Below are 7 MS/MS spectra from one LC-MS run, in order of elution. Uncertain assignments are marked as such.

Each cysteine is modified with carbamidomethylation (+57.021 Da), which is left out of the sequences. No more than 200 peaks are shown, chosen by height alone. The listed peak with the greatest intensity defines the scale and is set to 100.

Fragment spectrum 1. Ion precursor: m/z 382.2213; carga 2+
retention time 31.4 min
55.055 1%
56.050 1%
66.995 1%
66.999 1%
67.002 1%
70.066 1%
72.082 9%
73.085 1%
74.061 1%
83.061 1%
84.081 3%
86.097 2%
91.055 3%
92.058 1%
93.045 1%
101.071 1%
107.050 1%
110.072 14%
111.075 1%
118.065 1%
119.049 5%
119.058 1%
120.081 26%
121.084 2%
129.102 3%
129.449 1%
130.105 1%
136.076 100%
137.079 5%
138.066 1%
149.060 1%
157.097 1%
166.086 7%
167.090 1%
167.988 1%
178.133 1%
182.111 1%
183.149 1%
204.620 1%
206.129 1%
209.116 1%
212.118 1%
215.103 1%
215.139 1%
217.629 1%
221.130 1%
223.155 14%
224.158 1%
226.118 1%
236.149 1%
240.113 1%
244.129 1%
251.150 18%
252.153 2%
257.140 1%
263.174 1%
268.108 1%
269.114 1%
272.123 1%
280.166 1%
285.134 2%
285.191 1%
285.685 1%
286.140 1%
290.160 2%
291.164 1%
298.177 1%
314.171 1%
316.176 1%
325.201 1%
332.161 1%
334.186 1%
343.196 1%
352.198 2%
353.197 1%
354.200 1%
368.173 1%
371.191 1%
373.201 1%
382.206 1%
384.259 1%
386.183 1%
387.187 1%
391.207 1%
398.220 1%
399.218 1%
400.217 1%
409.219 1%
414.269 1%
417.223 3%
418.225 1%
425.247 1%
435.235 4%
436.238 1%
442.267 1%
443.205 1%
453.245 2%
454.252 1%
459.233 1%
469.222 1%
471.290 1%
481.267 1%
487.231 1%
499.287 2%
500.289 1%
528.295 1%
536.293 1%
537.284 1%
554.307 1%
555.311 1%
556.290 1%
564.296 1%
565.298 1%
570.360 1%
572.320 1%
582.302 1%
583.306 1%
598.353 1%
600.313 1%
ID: GVKDVVF - 35%
Fragment assignments: immonium F (120.081), immonium V (72.082), y1 (166.086), a2 (129.102), immonium K-NH3 (84.081), b5 (499.287), immonium F M+1 (121.084), VKD internal (343.196), b4 (400.217), y1 M+1 (167.090), b2 (157.097), VKDV internal (442.267), a5 (471.290), immonium V M+1 (73.085), b6 (598.353), DVV internal (314.171), b3 (285.191), b5 M+1 (500.289), a6 (570.360), a2 M+1 (130.105)

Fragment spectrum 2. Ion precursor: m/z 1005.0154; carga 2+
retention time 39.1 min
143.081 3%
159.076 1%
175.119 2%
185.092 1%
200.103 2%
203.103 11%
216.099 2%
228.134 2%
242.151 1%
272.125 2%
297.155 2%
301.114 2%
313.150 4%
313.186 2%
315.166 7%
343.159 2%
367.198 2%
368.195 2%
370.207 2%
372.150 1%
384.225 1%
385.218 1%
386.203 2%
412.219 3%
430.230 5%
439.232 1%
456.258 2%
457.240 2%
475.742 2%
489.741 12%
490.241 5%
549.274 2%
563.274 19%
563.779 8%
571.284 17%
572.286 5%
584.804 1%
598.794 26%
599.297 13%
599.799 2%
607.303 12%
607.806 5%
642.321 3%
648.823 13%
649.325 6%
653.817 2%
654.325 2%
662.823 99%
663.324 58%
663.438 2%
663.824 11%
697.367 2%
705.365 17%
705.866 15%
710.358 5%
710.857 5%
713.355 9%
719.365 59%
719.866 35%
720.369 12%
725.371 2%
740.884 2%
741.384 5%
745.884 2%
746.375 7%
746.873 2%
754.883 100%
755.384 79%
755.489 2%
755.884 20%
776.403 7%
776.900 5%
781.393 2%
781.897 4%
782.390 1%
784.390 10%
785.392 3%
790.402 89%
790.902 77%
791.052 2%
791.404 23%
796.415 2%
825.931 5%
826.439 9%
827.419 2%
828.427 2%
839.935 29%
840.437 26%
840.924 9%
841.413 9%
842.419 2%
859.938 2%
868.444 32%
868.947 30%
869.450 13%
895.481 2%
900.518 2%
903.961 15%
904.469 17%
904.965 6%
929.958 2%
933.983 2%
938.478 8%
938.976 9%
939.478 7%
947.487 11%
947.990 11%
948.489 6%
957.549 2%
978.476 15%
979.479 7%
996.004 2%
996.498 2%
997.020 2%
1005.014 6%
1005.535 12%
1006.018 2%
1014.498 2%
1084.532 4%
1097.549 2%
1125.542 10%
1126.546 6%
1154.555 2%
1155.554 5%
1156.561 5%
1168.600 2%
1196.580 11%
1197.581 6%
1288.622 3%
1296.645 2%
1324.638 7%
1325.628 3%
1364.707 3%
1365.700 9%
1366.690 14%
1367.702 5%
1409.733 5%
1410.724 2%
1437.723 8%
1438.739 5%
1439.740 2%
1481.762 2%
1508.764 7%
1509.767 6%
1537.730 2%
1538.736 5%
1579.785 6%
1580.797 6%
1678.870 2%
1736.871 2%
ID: LRDADAAAGHFAQIAAVGASP - 99%
Modifications: none; Calculated mass: 2008.0126 Da; Precursor error: +1.8 ppm; Protein: Soluble lytic murein transglycosylase SdpA (sdpA, A0A0H3C7P1); Protein's organism: Caulobacter vibrioides; Order not shown by the fragments: L1-D3
Fragment assignments: b15++ (754.883), b13++ (662.823), b16++ (790.402), b15++ M+1 (755.384), b16++ M+1 (790.902), b14++ (719.365), b13++ M+1 (663.324), b14++ M+1 (719.866), b18++ (868.444), b18++ M+1 (868.947), b17++ (839.935), b12++ (598.794), b17++ M+1 (840.437), b16++ M+2 (791.404), b15++ M+2 (755.884), b11++ (563.274), b5 (571.284), b19++ M+1 (904.469), b19++ (903.961), b10 (978.476), b18++ M+2 (869.450), b12++ M+1 (599.297), b10++ (489.741), b14++ M+2 (720.369), b13++ M+2 (663.824), b20++ (947.487), b20++ M+1 (947.990), y2 (203.103), b12 (1196.580), b11 (1125.542), b8 (784.390), b20-H2O++ M+1 (938.976), b9 (841.413), b7 (713.355), b14 (1437.723), b11++ M+1 (563.779), b20-H2O++ (938.478), b15 (1508.764), b10 M+1 (979.479), VGAS internal (315.166), b13 (1324.638), b20-H2O++ M+2 (939.478), b15-NH3++ (746.375), precursor++ (1005.014), b16 M+1 (1580.797), b16 (1579.785), b12 M+1 (1197.581), b20++ M+2 (948.489), b15 M+1 (1509.767), b11 M+1 (1126.546), b19++ M+2 (904.965), a14 (1409.733), b14-H2O++ (710.358), y5 (430.230), b14-H2O++ M+1 (710.857), b5 M+1 (572.286), b10++ M+1 (490.241), b16-NH3++ (781.897), y4-H2O (313.150), y5-H2O (412.219), b8 M+1 (785.392), b6 (642.321), AA internal (143.081), AQ internal (200.103), b13-H2O++ M+1 (654.325), a11 (1097.549), a14 M+1 (1410.724), b3-NH3 (368.195), GAS internal (216.099), b13-H2O++ (653.817), y12 (1168.600), precursor-H2O++ (996.004), AVG internal (228.134), b12++ M+2 (599.799), b15-H2O++ (745.884), b4 (456.258), b17 (1678.870), precursor-H2O++ M+1 (996.498), y9-NH3 (796.415), a13 (1296.645), b9 M+1 (842.419), b18-NH3++ (859.938), b15-NH3++ M+1 (746.873), b16-H2O++ (781.393), AQI internal (313.186), y12++ (584.804), y2-H2O (185.092), b3 (385.218), AQIA internal (384.225), QI internal (242.151), b4-NH3 (439.232), AS internal (159.076)

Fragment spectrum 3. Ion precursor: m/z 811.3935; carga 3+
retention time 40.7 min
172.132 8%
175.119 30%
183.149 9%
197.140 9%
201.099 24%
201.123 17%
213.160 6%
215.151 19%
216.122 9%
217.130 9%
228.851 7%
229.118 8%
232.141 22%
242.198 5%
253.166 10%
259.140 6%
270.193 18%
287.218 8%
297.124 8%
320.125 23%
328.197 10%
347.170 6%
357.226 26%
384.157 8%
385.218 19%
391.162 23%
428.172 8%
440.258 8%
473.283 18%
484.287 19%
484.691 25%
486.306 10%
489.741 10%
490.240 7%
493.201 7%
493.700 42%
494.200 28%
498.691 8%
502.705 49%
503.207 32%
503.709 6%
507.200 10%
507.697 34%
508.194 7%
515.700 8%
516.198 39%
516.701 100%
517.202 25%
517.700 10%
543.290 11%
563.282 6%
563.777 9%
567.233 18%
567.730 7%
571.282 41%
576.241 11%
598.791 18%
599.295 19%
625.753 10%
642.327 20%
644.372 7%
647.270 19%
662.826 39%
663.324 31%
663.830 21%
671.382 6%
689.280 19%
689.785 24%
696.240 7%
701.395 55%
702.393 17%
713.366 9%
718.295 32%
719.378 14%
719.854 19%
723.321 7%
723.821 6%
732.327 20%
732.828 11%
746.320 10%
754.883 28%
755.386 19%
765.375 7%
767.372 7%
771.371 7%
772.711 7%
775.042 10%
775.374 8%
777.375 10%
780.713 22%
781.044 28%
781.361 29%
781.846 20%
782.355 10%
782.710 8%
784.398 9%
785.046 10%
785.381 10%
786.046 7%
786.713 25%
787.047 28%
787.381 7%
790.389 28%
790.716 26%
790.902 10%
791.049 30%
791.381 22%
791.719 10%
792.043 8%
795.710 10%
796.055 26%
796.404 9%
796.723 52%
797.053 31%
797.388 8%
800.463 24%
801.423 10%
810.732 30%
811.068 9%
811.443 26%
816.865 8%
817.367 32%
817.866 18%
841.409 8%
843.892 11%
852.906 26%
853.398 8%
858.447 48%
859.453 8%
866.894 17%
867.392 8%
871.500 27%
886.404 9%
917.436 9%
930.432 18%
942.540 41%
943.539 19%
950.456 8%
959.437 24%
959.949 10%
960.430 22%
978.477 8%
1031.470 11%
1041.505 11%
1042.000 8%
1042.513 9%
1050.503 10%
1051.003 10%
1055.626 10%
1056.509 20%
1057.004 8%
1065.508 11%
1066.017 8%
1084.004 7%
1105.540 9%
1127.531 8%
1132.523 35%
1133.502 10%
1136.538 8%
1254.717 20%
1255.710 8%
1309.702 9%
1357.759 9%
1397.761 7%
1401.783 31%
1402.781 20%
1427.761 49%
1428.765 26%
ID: unassigned

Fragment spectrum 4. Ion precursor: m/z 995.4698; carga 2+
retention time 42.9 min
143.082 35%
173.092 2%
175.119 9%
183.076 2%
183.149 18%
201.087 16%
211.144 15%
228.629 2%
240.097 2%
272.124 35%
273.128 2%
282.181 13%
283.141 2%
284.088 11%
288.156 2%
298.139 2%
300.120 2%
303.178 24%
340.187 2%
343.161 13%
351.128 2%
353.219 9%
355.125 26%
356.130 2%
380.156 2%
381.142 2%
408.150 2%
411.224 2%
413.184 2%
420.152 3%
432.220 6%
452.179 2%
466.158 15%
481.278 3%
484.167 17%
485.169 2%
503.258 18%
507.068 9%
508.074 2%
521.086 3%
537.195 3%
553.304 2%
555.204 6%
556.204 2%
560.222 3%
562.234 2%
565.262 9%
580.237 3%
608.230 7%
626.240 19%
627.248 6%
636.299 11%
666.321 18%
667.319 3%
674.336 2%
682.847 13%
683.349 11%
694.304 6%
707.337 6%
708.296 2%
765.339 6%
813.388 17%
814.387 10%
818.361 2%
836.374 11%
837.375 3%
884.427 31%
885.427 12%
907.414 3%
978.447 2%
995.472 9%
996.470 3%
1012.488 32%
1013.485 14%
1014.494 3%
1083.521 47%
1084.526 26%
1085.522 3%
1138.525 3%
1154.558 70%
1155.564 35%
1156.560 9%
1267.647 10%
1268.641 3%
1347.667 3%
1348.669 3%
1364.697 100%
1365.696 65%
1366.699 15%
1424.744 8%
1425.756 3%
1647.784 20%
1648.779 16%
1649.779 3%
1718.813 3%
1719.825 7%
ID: AAEAQ(-17.03)GDPIAAQAFYAEGAR - 70%
Fragment assignments: y13 (1364.697), y11 (1154.558), y13 M+1 (1365.696), y10 (1083.521), b2 (143.082), b3 (272.124), y11 M+1 (1155.564), y9 (1012.488), y8 (884.427), y10 M+1 (1084.526), AQ(-17.03)GD internal (355.125), y3 (303.178), y16 (1647.784), b7 (626.240), y5 (503.258), y6 (666.321), PI-CO internal (183.149), y7 (813.388), y16 M+1 (1648.779), AE internal (201.087), y13 M+2 (1366.699), PI internal (211.144), y9 M+1 (1013.485), b4 (343.161), y13++ (682.847), PIA internal (282.181), y8 M+1 (885.427), Q(-17.03)GD internal (284.088), b9 (836.374), y13++ M+1 (683.349), y12 (1267.647), y7 M+1 (814.387), y11 M+2 (1156.560), precursor++ (995.472), PIAA internal (353.219), y1 (175.119), b7-H2O (608.230), y4 (432.220), b7 M+1 (627.248), y16 M+2 (1649.779), y13-NH3 M+1 (1348.669), y10 M+2 (1085.522), y13-NH3 (1347.667), y6 M+1 (667.319), y17 (1718.813), y12 M+1 (1268.641), PIAAQ internal (481.278), b10 (907.414), y9 M+2 (1014.494), b9 M+1 (837.375), b9-H2O (818.361), AQ(-17.03) internal (183.076), AQ(-17.03)GD internal M+1 (356.130), b11 (978.447), AQ(-17.03)G internal (240.097), Q(-17.03)GDP internal (381.142), AE-CO internal (173.092), y13-NH3++ (674.336), b3 M+1 (273.128)

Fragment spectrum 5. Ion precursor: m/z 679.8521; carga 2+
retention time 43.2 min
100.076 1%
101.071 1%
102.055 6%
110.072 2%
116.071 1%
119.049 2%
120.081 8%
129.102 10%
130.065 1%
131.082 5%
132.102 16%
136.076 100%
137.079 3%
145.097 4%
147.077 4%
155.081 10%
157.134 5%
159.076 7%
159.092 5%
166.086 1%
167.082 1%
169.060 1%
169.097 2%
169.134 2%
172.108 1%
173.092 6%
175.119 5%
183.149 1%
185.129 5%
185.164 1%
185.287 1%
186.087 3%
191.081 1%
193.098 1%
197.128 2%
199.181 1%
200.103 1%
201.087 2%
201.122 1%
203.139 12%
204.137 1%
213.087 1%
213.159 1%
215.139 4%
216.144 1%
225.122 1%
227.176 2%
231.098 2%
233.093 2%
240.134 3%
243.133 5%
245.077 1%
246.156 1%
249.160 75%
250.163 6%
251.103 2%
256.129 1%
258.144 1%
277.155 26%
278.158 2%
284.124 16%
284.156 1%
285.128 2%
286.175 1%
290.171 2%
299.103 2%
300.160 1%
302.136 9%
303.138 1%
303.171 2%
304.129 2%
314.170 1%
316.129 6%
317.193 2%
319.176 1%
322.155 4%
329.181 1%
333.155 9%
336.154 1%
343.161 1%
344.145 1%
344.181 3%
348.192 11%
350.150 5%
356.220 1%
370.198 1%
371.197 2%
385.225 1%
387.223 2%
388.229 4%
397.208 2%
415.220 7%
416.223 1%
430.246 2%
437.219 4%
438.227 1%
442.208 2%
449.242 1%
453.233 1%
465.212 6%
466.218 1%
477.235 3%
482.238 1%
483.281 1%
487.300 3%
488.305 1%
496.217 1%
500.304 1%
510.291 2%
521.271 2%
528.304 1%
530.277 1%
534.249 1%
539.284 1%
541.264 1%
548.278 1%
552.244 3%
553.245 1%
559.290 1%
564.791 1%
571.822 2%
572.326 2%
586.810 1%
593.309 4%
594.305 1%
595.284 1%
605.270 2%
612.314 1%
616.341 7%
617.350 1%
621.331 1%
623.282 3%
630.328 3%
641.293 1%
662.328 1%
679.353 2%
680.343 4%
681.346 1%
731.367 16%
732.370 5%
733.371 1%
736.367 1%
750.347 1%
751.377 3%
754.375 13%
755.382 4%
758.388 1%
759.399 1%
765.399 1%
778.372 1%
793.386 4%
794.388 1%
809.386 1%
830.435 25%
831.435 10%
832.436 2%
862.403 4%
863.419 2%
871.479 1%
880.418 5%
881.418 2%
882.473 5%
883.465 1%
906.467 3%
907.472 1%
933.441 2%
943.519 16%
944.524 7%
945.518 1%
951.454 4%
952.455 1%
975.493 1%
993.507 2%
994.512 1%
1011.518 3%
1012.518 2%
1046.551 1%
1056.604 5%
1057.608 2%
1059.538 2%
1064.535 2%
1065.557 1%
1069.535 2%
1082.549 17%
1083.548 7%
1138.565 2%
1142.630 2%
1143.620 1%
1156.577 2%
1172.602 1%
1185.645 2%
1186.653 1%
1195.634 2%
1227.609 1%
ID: YLAEKPGFYSAI - 99%
Modifications: none; Calculated mass: 1357.6918 Da; Precursor error: -1.6 ppm; Protein: Adenosylhomocysteinase (ahcY, Q9ABH0); Protein's organism: Caulobacter vibrioides; Order not shown by the fragments: P6-F8
Fragment assignments: immonium Y (136.076), a2 (249.160), b2 (277.155), y10 (1082.549), y1 (132.102), y7 (754.375), y2 (203.139), b3 (348.192), PG internal (155.081), immonium F (120.081), y10 M+1 (1083.548), SA internal (159.076), PGFY internal (465.212), a2 M+1 (250.163), immonium E (102.055), AE-CO internal (173.092), y2-H2O (185.129), y8 (882.473), SA-CO internal (131.082), y7 M+1 (755.382), PGFYSA internal (623.282), b8 (906.467), PGFYS internal (552.244), immonium Y M+1 (137.079), EK-H2O internal (240.134), y9 (1011.518), b4 (477.235), b2 M+1 (278.158), YS-H2O internal (233.093), y3 (290.171), y11 (1195.634), b10-H2O (1138.565), b7-H2O++ (371.197), KPGF internal (430.246), b10 (1156.577), y10-H2O (1064.535), b9 (1069.535), y9-H2O (993.507), y9 M+1 (1012.518), AE internal (201.087), YS internal (251.103), EK internal (258.144), y7-H2O (736.367), LAE internal (314.170), AEK internal (329.181), a4 (449.242), b11 (1227.609), PGFY internal M+1 (466.218), b8 M+1 (907.472), y9-H2O M+1 (994.512), PGFYS internal M+1 (553.245), y4 (453.233)

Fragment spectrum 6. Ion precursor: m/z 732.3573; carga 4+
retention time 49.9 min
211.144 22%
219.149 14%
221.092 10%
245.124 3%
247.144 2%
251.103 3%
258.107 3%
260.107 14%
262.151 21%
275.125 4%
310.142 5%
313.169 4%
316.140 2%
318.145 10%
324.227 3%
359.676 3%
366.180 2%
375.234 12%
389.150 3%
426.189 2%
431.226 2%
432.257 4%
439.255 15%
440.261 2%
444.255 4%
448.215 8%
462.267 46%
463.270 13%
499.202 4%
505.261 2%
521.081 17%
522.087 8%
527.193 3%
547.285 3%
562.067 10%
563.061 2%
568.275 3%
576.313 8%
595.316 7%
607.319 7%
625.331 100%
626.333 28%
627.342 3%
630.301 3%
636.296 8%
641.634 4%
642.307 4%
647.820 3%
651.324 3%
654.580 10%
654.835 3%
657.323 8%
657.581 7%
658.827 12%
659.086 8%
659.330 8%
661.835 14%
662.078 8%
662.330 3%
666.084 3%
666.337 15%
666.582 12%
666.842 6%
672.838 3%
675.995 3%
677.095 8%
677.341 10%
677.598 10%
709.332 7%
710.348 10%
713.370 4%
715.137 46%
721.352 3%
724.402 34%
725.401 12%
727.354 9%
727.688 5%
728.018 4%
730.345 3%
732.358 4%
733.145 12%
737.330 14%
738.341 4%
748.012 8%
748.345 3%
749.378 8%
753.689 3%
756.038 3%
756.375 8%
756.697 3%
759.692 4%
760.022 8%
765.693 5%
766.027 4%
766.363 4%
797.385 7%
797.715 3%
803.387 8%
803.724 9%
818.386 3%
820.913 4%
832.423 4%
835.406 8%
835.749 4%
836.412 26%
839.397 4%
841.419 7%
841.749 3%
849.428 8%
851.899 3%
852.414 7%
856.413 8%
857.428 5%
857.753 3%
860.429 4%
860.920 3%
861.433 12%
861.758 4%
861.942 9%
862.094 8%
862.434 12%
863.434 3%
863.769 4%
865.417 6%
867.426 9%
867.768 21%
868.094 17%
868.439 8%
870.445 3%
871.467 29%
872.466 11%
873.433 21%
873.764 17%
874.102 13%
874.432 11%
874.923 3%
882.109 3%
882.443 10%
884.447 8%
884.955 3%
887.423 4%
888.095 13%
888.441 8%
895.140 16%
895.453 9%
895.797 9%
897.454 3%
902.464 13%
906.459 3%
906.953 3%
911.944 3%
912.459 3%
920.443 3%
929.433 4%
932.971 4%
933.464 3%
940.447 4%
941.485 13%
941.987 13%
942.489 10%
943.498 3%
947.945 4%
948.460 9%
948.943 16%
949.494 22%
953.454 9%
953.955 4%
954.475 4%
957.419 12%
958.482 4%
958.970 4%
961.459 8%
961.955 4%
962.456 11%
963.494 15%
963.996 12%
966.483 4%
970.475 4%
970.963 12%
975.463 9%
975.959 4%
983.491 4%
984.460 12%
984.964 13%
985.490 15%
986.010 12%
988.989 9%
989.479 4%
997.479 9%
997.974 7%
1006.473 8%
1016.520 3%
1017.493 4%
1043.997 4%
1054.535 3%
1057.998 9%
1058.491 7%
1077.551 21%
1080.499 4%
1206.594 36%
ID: GYPLLDHHFTPRPGAAETAFVYSISR with an aluminium ion in place of three protons (+23.958 Da) (unlocalised) - 40%
Fragment assignments: y5 (625.331), y4 (462.267), y6 (724.402), y7 (871.467), y5 M+1 (626.333), y16++ (873.433), y2 (262.151), PLLD internal (439.255), y4 M+1 (463.270), b18-NH3++ M+1 (984.964), y3 (375.234), b18-NH3++ (984.460), y6 M+1 (725.401), y7 M+1 (872.466), y24++++ M+1 (677.598), y24++++ (677.341), b2 (221.092), b3 (318.145), PLLDH internal (576.313), y5-H2O (607.319), b16-NH3++ (857.428), y4-H2O (444.255), y5++ (313.169), PLLDHH internal (713.370), precursor++++ (732.358), y20+++ (756.697), PLL internal (324.227), y2-NH3 (245.124), y5 M+2 (627.342), b4 (431.226), LDH internal (366.180), PLLD internal M+1 (440.261)

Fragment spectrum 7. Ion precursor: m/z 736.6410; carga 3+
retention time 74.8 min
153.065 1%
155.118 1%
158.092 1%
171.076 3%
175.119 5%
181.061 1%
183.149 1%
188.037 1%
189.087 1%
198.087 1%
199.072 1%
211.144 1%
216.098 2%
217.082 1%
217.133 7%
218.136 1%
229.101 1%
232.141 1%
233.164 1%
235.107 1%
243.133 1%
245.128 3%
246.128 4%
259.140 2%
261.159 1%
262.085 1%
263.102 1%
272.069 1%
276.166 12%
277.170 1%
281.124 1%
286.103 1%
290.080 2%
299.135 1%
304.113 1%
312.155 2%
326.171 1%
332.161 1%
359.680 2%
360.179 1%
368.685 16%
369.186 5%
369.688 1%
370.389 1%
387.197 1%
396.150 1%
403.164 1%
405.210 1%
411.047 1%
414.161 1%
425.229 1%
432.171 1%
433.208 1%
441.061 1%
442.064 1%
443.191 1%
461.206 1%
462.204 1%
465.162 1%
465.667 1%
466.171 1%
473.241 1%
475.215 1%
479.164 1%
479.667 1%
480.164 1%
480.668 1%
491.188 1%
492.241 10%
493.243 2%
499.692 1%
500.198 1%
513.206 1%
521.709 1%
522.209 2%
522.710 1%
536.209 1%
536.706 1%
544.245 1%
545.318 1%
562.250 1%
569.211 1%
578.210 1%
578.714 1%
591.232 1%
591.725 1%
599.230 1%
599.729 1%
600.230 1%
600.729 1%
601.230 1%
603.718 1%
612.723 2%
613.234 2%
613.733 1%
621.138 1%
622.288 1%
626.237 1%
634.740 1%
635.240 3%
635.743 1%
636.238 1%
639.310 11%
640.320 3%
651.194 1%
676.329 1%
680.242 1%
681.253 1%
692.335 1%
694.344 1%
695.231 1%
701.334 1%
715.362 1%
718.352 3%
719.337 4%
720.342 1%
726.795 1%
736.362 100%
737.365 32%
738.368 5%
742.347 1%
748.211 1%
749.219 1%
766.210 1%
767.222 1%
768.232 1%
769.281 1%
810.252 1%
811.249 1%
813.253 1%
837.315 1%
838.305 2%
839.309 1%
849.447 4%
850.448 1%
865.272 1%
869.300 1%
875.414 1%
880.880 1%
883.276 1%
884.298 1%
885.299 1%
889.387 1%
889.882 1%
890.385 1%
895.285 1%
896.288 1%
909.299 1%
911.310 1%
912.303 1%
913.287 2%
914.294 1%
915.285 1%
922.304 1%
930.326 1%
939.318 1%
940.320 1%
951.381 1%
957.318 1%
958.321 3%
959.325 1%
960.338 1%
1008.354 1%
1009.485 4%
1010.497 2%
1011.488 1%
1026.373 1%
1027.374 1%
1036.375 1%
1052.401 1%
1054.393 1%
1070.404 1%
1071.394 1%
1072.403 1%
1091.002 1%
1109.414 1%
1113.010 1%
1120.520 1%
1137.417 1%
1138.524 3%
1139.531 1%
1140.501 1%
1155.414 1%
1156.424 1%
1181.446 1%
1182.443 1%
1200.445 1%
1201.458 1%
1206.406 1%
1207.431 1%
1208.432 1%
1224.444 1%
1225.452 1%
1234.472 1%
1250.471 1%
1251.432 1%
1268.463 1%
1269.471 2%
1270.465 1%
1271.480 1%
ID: GASTDPLDFIECIPFSETR + an iron(III) ion in place of three protons (+52.911 Da) (site open) - 90%
Protein: Soluble lytic murein transglycosylase SdpA (sdpA, A0A0H3C7P1); Protein's organism: Caulobacter vibrioides
Fragment assignments: y6++ (368.685), y2 (276.166), y5 (639.310), y4 (492.241), PF-CO internal (217.133), y6++ M+1 (369.186), y1 (175.119), y6-NH3 (719.337), y8 (1009.485), y7 (849.447), y9 (1138.524), PF internal (245.128), y6-H2O (718.352), ST-H2O internal (171.076), y4 M+1 (493.243), y2-NH3 (259.140), EC internal (290.080), b3 (216.098), y8 M+1 (1010.497), y6-H2O++ (359.680), PFS internal (332.161), PFSE internal (461.206), y3 (405.210), y2 M+1 (277.170), y7 M+1 (850.448), SE-H2O internal (199.072), y6++ M+2 (369.688), y9 M+1 (1139.531), y6-NH3 M+1 (720.342), b9 (957.318), b8 (810.252), FI-CO internal (233.164), SE internal (217.082), PLD internal (326.171), b4-H2O (299.135), y4-NH3 (475.215), EC-H2O internal (272.069), b3-H2O (198.087), y1-NH3 (158.092), PF-CO internal M+1 (218.136), IE internal (243.133), PL-CO internal (183.149), y3-H2O (387.197), IEC internal (403.164), FI internal (261.159), y6-H2O++ M+1 (360.179), PLDFIE internal (715.362), y5-NH3 (622.288), PFSET internal (562.250), ST internal (189.087), PLDF internal (473.241), y7++ (425.229), b11-H2O (1181.446), DF internal (263.102), FS internal (235.107), PFSE internal M+1 (462.204), b9-H2O (939.318), b10 (1070.404), PL internal (211.144), EC-CO internal (262.085), y9-H2O (1120.520), b11-H2O M+1 (1182.443), b10-H2O (1052.401)

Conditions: Organism of origin: Caulobacter vibrioides. Sample details: strain: NA1000 derivative; material: cells; extract: anti-FLAG co-immunoprecipitation after formaldehyde crosslinking. The proteins had been digested by trypsin. The instrument was Q Exactive Plus, and the fragmentation method was HCD.